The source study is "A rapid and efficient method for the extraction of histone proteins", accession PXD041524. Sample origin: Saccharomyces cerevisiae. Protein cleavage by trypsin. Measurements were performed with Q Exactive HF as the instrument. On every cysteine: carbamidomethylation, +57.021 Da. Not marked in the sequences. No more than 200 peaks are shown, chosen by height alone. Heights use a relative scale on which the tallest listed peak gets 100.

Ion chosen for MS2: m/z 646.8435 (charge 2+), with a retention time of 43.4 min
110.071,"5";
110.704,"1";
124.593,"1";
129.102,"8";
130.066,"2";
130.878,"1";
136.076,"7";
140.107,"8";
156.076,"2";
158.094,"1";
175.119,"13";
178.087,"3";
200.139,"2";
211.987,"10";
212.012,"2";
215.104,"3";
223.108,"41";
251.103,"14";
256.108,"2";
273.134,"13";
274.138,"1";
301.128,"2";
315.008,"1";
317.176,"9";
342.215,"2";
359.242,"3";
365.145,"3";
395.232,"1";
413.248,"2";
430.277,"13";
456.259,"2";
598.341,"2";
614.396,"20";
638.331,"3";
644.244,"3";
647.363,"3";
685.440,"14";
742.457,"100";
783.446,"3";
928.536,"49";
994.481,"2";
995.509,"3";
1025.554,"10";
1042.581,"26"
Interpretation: SYNWGAK[Propionyl]AK[Propionyl]R, probability 90%
PTMs: propionylation on K7 and propionylation on K9; Mass error: +4.0 ppm; Backbone bonds with an ion: 8 of 9; From protein: Large ribosomal subunit protein eL37A (RPL37A, P49166); Residues: 46-55; Protein's organism: Saccharomyces cerevisiae; Measured neutral mass: 1291.672 Da
Annotation: y(6) 742.457 | y(7) 928.536 | a(2) 223.108 | y(8) 1042.581 | y(4) 614.396 | y(5) 685.440 | b(2) 251.103 | y(1) 175.119 | NW-CO internal 273.134 | y(3) 430.277 | y(8)-NH3 1025.554 | imm. Y 136.076 | b(3) 365.145 | parent-NH3++ 638.331 | y(2) 359.242 | y(3)-NH3 413.248 | y(2)-NH3 342.215 | y(7)-NH3++ 456.259 | NW internal 301.128 | y(1)-NH3 158.094 | NW-CO internal isotope 274.138